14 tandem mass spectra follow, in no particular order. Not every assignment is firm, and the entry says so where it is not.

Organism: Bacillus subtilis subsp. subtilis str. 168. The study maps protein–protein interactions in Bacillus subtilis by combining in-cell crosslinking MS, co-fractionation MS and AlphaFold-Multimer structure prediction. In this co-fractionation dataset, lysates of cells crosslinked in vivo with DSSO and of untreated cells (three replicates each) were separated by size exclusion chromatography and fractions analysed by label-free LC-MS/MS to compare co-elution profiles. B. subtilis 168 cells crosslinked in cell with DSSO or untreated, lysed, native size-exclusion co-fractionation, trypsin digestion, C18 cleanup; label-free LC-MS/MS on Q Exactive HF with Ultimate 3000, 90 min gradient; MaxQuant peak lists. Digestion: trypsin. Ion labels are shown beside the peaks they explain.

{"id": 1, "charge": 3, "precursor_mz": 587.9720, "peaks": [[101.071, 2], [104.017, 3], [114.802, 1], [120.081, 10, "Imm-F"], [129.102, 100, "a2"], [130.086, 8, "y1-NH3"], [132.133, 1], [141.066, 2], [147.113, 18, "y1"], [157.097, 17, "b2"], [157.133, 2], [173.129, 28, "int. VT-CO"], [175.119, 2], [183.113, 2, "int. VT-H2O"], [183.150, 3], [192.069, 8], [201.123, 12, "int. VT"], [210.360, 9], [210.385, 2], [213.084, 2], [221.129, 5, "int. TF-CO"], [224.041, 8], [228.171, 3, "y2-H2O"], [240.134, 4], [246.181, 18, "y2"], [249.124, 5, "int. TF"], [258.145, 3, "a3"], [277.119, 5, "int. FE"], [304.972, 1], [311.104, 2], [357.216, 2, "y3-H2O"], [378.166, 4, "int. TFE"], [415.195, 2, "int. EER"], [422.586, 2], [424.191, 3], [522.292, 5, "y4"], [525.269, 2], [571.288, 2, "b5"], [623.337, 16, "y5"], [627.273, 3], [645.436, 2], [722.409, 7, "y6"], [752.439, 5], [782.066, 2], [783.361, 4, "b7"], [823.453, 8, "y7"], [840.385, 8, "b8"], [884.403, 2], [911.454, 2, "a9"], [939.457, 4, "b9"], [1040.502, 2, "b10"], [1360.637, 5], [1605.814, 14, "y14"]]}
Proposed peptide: GVEERPDGVTVTFEVK - 99%
Precursor mass error: -0.2 ppm

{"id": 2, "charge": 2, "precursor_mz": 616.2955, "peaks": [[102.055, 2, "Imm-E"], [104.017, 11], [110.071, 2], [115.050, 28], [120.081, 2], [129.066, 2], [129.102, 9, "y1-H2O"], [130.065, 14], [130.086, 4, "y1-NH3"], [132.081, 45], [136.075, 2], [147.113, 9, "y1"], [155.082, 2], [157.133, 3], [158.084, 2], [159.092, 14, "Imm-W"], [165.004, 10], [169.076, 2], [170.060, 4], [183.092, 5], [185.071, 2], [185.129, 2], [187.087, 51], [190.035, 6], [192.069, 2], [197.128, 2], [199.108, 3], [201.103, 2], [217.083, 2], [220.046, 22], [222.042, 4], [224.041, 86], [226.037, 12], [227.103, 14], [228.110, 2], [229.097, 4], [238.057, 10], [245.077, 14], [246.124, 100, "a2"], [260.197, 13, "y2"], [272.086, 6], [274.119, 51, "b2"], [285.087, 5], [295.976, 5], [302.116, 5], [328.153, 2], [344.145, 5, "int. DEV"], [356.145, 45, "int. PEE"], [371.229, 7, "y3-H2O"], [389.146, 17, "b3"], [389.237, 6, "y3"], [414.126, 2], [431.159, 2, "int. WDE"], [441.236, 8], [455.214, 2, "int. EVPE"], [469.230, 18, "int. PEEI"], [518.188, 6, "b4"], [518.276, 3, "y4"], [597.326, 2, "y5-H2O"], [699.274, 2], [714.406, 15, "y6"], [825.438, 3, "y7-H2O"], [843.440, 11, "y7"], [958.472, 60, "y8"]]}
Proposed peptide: SWDEVPEEIK - 99%
Precursor mass error: -0.3 ppm

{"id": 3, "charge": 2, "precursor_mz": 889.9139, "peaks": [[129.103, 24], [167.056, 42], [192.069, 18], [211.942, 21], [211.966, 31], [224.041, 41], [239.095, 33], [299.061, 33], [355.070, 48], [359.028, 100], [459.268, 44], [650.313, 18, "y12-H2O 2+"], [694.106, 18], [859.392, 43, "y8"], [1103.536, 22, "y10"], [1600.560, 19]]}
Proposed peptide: KGEM[Oxidation]VDMINNGNGEVR - 50%; KGEMVDM[Oxidation]INNGNGEVR - 10%
Too few site-determining ions to place the modification firmly.

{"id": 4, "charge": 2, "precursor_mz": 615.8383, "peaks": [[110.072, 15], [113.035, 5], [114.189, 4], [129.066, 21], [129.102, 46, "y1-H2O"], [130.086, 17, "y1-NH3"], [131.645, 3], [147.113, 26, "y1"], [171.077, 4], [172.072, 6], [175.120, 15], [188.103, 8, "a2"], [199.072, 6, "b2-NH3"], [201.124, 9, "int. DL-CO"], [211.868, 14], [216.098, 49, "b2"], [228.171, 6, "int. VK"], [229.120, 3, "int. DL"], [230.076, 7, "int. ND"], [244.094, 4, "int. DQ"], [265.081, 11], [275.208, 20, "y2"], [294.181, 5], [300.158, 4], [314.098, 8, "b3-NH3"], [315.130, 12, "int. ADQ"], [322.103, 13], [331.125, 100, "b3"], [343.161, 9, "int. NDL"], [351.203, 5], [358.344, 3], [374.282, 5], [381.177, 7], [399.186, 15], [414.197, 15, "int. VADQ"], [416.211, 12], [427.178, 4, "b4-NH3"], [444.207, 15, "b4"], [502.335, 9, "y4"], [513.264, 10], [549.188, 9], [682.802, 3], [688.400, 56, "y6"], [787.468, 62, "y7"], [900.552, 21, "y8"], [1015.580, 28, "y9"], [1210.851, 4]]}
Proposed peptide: TNDLVADQVKK - 99%
Precursor mass error: +0.4 ppm

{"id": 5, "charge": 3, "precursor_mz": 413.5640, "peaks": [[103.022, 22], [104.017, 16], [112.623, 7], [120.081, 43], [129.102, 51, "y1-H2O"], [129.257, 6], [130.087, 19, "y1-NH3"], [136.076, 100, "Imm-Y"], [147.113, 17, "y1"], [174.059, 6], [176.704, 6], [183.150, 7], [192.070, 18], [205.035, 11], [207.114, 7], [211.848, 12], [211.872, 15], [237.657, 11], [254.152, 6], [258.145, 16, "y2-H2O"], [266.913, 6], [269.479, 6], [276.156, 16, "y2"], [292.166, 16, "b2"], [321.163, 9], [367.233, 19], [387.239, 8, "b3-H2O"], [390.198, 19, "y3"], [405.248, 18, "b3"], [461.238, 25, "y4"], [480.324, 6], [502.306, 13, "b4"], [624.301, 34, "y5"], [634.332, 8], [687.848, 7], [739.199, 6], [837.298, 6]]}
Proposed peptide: YKLPIYANEK - 99%
Precursor mass error: -0.4 ppm

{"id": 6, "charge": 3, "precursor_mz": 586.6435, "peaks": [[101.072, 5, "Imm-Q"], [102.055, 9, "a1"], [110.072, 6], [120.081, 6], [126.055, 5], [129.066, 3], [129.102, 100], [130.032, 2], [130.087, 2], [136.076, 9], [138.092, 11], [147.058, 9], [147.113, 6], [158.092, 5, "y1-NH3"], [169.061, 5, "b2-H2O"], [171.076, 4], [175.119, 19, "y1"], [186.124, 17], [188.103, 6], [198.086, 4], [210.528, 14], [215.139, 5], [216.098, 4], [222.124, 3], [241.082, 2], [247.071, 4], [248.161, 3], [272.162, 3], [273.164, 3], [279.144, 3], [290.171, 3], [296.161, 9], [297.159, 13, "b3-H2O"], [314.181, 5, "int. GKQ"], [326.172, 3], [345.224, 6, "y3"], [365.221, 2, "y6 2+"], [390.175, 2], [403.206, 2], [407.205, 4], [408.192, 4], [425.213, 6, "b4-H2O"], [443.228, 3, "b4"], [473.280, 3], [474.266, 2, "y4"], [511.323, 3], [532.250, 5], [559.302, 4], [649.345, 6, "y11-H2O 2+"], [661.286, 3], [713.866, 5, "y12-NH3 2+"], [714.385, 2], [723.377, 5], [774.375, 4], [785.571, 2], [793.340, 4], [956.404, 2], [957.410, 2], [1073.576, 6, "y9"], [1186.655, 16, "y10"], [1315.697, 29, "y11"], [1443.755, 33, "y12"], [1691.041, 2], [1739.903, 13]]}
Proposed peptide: EGKQEITNERVEGLR - 99%
Precursor mass error: +1.1 ppm

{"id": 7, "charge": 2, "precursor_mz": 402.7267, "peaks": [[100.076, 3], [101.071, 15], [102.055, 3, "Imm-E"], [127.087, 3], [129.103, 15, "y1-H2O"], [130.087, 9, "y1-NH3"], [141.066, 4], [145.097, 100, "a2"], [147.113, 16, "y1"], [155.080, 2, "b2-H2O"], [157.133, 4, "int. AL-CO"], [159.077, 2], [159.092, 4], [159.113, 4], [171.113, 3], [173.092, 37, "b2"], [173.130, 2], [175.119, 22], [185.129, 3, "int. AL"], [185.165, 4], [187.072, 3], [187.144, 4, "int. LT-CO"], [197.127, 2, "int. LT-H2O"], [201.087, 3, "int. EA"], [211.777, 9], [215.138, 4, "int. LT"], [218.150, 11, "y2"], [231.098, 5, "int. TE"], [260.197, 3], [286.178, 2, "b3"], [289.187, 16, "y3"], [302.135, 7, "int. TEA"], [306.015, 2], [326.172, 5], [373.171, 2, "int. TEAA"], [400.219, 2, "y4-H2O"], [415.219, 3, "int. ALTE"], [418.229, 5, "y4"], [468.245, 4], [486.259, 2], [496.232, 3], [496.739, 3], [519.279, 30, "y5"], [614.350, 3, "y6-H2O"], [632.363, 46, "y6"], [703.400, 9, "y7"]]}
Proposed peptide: TALTEAAK - 99%
Precursor mass error: -0.0 ppm

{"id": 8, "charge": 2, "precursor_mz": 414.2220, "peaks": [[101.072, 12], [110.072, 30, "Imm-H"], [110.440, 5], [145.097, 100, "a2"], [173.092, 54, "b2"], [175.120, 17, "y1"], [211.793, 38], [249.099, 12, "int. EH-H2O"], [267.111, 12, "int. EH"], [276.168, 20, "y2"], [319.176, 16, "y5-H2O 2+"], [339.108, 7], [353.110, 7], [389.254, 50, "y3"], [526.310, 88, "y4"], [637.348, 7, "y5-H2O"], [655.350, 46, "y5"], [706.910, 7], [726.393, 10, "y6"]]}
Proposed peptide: TAEHLTR - 99%
Precursor mass error: -0.3 ppm

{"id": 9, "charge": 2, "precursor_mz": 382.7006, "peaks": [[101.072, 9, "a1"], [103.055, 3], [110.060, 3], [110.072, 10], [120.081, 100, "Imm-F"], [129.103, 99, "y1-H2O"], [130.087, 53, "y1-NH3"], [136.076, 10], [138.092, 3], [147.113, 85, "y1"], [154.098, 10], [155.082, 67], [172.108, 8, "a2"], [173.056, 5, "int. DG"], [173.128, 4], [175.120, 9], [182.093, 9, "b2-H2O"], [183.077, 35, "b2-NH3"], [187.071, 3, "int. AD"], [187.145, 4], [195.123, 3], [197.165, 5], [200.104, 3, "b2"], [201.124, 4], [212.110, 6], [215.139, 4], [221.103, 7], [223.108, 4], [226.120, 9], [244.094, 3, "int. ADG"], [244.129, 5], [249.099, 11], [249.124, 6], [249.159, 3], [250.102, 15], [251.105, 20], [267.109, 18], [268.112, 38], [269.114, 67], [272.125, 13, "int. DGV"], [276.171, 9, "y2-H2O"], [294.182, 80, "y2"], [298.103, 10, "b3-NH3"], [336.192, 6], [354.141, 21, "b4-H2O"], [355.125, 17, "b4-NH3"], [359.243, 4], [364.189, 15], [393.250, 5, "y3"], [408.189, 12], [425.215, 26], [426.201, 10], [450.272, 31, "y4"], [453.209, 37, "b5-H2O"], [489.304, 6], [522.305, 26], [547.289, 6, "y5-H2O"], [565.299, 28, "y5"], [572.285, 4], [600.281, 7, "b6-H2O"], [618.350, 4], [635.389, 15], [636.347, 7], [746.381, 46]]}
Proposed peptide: QADGVFK - 99%
Precursor mass error: +0.3 ppm

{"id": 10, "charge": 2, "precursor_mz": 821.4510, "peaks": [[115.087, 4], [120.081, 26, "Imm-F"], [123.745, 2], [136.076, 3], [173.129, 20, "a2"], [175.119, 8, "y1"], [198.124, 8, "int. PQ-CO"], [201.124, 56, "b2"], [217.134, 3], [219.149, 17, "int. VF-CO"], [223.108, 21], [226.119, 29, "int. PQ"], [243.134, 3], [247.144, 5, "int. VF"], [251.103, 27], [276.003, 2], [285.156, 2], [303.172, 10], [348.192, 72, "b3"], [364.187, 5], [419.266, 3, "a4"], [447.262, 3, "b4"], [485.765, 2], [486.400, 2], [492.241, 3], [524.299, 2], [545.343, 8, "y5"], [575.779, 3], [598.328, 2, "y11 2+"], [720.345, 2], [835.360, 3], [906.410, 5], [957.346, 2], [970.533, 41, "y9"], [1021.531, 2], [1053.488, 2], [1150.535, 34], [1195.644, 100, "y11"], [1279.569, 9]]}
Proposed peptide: TVFVPQPNVDSAVIR - 90%
Precursor mass error: -0.7 ppm

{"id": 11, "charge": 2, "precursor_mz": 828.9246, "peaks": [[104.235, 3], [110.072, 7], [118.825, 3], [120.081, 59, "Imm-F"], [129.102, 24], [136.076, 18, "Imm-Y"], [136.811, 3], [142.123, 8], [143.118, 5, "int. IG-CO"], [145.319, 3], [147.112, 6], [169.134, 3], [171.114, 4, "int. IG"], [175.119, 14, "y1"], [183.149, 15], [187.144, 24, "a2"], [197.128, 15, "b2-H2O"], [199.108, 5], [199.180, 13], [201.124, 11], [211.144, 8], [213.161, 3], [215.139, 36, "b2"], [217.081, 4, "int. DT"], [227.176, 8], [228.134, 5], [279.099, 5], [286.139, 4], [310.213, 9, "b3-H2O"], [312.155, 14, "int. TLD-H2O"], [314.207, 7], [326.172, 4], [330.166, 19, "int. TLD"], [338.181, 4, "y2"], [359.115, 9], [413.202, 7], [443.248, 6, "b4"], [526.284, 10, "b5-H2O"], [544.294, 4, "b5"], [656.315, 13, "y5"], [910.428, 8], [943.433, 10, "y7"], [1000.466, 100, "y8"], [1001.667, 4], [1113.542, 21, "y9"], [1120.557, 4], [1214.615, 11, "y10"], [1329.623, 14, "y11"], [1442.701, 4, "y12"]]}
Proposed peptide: LTLDTIGLC[+71.0371]GFNYR - 90%

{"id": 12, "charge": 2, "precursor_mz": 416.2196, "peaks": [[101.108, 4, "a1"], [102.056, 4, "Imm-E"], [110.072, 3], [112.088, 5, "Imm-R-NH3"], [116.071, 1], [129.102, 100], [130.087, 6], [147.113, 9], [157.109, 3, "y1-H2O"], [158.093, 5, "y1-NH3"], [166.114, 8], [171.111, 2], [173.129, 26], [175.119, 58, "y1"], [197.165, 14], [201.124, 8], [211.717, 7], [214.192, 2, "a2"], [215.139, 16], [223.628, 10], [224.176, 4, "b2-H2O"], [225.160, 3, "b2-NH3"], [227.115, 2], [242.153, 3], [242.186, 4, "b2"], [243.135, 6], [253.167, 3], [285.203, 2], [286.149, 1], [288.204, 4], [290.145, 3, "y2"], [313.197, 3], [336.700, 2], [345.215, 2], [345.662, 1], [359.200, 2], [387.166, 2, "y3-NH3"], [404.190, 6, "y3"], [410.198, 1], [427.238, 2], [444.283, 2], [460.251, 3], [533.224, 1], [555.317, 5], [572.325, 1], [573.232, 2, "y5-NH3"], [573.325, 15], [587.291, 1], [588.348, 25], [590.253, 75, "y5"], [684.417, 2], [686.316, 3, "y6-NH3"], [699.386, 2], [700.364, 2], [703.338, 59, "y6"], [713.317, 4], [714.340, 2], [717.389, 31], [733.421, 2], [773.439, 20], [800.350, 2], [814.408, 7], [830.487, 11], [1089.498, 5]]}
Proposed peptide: KLGENDR - 99%
Precursor mass error: +0.0 ppm

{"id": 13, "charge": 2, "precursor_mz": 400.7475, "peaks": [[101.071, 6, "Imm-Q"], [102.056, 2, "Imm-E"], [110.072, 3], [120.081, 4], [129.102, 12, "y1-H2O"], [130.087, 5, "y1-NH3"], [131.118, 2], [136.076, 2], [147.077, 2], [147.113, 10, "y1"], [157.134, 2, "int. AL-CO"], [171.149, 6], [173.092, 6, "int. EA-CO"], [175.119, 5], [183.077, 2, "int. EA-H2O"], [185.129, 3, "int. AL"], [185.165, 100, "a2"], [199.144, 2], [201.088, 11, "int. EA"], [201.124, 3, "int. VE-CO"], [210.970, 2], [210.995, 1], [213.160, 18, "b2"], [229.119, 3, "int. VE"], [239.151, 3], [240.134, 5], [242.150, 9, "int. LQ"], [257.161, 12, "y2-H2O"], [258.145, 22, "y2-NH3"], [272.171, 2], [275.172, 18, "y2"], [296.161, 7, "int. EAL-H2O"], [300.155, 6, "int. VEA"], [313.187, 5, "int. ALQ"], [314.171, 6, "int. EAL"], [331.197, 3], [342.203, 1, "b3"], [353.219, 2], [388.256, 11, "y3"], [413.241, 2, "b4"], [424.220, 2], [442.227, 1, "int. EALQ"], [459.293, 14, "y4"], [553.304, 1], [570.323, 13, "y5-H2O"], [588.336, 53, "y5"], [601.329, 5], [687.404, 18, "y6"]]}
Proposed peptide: LVEALQK - 99%
Precursor mass error: +0.1 ppm

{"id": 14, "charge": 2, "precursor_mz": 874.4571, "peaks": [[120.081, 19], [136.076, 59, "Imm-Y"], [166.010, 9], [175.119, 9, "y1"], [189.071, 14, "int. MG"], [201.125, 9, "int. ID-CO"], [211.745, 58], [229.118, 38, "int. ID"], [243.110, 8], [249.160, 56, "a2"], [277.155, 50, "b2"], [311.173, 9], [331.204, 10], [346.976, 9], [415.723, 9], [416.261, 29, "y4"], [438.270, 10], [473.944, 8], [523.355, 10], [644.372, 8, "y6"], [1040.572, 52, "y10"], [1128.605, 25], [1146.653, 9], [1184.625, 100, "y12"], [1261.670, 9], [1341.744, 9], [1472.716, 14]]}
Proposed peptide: YLMGVGSPDALIDGAIR - 90%
Precursor mass error: +1.3 ppm